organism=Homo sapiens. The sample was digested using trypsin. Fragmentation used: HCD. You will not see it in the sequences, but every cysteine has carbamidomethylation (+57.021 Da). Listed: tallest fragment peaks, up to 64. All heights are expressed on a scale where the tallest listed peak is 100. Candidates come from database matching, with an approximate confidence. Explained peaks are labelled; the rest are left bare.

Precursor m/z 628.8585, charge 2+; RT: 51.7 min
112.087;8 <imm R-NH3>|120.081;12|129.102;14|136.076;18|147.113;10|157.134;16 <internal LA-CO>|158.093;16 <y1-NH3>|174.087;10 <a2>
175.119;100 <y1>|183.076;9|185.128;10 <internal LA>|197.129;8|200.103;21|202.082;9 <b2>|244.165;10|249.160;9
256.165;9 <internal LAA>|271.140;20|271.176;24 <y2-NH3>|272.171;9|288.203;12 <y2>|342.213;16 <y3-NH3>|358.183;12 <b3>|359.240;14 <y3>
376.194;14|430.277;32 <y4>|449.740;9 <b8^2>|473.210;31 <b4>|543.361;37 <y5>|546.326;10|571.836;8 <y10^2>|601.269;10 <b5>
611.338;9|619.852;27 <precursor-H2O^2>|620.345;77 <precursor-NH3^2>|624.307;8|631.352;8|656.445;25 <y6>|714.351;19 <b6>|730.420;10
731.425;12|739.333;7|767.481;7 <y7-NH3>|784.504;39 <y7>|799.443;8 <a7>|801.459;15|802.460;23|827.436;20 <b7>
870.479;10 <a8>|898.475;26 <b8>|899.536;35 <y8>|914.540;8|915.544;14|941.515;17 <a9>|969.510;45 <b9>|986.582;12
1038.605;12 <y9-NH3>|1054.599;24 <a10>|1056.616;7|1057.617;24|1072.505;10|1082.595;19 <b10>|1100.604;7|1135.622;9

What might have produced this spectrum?
NSRDQLLAAIR, confident